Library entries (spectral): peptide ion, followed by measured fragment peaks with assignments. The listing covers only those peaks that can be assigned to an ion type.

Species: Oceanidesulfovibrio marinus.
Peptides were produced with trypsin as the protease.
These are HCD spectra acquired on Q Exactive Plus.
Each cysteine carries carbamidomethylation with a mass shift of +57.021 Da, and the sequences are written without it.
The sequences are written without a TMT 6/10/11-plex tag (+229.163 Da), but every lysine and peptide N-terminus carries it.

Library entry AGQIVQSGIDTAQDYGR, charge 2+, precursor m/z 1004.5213
158.092	5	y1-NH3
175.119	12	y1
230.170	26	cleaved tag
232.140	6	y2
273.212	10	a1
301.206	29	b1
358.228	10	b2
378.175	5	y3-NH3
395.203	100	y3
458.292	7	a3
486.287	40	b3
510.229	6	y4
571.375	13	a4
599.370	40	b4
698.439	36	b5
810.373	55	y7
826.497	22	b6
913.529	12	b7
925.398	7	y8
970.554	6	b8
995.514	15	parent-H2O 2+
996.010	29	parent-NH3 2+
1083.630	8	b9
1095.506	10	y10
1182.533	14	y11
1198.662	33	b10
1293.573	8	y12-NH3
1310.595	11	y12
1409.665	17	y13
1522.748	6	y14
1613.831	20	b14
1707.835	6	y16
Posterior probability: 0.99

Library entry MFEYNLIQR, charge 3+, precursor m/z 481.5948
102.055	11	imm(E)
120.081	16	imm(F)
136.076	100	imm(Y)
175.119	30	y1
230.169	9	cleaved tag
286.151	15	y2-NH3
303.176	47	y2
361.210	20	b1
416.261	57	y3
508.278	31	b2
529.346	27	y4
609.326	10	a3
626.361	10	y5-NH3
637.321	65	b3
643.388	22	y5
789.427	7	y6-NH3
800.383	16	b4
914.428	15	b5
Posterior probability: 0.99

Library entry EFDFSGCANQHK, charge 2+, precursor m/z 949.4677
230.170	73	cleaved tag
331.216	12	a1
359.212	38	b1
376.275	75	y1
506.280	15	b2
513.333	46	y2
621.307	100	b3
641.392	11	y3
755.435	13	y4
768.376	13	b4
770.367	6	y11 2+
826.473	8	y5
855.406	14	b5
940.461	28	parent-H2O 2+
940.957	49	parent-NH3 2+
1043.524	15	y7
1072.462	7	b7
1130.556	14	y8
1257.538	9	b9
1277.624	32	y9
1385.592	13	b10
1392.655	7	y10
1522.657	10	b11
1539.711	10	y11
Posterior probability: 0.99